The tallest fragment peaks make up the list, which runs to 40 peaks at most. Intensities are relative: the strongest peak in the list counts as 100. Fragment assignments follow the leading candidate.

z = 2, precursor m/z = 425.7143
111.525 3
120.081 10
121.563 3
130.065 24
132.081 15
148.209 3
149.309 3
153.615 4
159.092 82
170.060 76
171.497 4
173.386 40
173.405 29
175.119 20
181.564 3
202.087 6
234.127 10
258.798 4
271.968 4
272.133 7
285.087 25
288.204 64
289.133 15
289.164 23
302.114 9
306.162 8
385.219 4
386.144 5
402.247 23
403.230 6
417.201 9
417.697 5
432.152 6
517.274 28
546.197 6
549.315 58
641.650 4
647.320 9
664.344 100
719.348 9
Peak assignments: y1 +R = 175.12, y3 +GG = 289.16, y4 +I = 402.25, y5 +F = 549.32, y6 +D = 664.34, b2 +WD = 302.11, y3-NH3 = 272.13, y4-NH3 = 385.22, y6-NH3 = 647.32, precursor-NH3²⁺ = 417.20, immonium F = 120.08, immonium W = 159.09
Candidate peptides:
1) WDFIGGR | 99%
Error: +0.8 ppm
Protein: Glucose-6-phosphate isomerase (pgi, A0A0D8FXW8)
Species: Ferrimicrobium acidiphilum
Neutral mass: 849.414 Da
Termini: one end was not made by the enzyme
Residues the ladder does not order: none

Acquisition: The specimen is from Ferrimicrobium acidiphilum DSM 19497. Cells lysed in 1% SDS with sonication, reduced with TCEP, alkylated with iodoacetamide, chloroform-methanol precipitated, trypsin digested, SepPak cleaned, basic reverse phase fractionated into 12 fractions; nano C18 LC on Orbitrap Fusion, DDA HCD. Recorded for this sample: run type: fraction series; strain: DSM 19497; material: cells; fraction: basic reverse phase fraction 11. The proteins were cleaved with trypsin. Spectra were acquired by HCD fragmentation; the instrument was Orbitrap Fusion.